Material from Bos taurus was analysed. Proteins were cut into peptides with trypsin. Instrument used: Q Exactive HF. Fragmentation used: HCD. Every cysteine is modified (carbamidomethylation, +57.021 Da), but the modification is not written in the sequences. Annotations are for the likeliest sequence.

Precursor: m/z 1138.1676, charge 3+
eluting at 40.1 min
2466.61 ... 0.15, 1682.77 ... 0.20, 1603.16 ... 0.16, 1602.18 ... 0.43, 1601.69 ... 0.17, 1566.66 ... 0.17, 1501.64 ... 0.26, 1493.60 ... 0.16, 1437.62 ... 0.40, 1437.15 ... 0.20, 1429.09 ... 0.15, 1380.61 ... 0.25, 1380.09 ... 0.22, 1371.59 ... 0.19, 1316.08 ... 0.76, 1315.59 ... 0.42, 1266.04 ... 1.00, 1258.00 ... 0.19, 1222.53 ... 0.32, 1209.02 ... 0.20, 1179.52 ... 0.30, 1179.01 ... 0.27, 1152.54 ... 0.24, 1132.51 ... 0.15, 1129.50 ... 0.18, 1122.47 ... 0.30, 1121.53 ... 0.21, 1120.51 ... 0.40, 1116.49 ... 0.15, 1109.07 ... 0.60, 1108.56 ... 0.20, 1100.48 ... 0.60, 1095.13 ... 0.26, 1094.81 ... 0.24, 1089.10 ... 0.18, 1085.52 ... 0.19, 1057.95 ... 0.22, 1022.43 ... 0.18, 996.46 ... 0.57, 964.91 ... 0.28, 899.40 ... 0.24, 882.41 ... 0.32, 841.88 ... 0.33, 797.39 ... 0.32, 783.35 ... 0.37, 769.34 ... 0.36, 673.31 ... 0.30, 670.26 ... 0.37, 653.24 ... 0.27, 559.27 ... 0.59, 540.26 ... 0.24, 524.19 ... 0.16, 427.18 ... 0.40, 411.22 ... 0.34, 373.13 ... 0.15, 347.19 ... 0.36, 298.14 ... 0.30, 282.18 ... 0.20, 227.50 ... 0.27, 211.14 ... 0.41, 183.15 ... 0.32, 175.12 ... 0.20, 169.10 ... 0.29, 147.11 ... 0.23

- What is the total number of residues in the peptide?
  A total of 30 residues.

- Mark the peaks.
  y1: 147.11
int. PA: 169.10
a2: 183.15
b2: 211.14
b3: 282.18
int. PAE: 298.14
y3: 347.19
int. EEN: 373.13
b4: 411.22
int. PAEE: 427.18
b5: 540.26
y5: 559.27
int. PAEENE: 670.26
y6: 673.31
b7: 783.35
y14 2+: 841.88
b8: 882.41
y8: 899.40
y16 2+: 964.91
y9: 996.46
y17 2+: 1022.43
y18 2+: 1057.95
y29 3+: 1100.48
y19 2+: 1122.47
parent-NH3 3+: 1132.51
b11-NH3: 1152.54
y20 2+: 1179.01
b21 2+: 1209.02
y21 2+: 1222.53
y22 2+: 1266.04
y23 2+: 1315.59
y23 2+ 13C: 1316.08
y24-NH3 2+: 1371.59
y24 2+: 1380.09
y26 2+: 1501.64
y28 2+: 1601.69
y28 2+ 13C: 1602.18
y14: 1682.77

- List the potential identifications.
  {"IPAEENEVSSLEADMDCQNQRPPENPDAEK": "firm"}